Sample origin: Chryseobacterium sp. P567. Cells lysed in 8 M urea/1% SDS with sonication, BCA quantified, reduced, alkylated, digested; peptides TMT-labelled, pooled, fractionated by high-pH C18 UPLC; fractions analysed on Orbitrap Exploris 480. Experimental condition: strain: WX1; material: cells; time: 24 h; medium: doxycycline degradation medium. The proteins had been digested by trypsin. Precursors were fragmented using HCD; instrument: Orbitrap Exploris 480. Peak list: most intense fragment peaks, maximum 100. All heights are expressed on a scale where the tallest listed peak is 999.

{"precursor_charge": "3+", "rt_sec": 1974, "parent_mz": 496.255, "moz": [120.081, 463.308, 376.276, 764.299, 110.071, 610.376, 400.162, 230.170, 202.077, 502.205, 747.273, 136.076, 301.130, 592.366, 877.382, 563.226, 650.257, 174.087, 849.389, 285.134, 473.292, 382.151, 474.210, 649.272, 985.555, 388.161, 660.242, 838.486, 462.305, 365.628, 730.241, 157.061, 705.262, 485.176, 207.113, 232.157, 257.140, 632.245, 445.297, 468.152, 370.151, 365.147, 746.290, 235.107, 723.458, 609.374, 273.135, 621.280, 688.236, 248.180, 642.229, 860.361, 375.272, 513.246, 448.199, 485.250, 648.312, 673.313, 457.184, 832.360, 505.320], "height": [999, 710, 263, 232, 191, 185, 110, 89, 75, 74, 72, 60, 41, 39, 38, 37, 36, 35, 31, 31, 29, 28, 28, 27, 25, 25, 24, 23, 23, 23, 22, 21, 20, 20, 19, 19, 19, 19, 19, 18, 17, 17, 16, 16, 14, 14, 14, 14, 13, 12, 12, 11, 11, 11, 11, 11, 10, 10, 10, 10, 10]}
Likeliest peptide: NSYHFDIFSK[TMT6plex] - high
Modified residues: a TMT 6/10/11-plex tag on K10
Calculated mass: 1485.7455 Da
Residues whose order the peaks leave open: N1-Y3
Matched peaks:
immonium H 110.071
immonium F 120.081
immonium Y 136.076
a2 174.087
internal-FS-CO 207.113
tag ion 230.170
y2^2 232.157
internal-FS 235.107
internal-HF-CO 257.140
internal-YH-CO 273.135
internal-HF 285.134
internal-YH 301.130
b3 365.147
internal-SYH-H2O 370.151
y1 376.276
internal-SYH 388.161
internal-HFD 400.162
y2-H2O 445.297
internal-YHF 448.199
y2 463.308
a4 474.210
b4-NH3 485.176
b4 502.205
internal-HFDI 513.246
internal-YHFD 563.226
y3-H2O 592.366
y3 610.376
a5 621.280
b5-NH3 632.245
b5 649.272
y4 723.458
b6-H2O 746.290
b6-NH3 747.273
b6 764.299
y5 838.486
a7 849.389
b7-NH3 860.361
b7 877.382
y6 985.555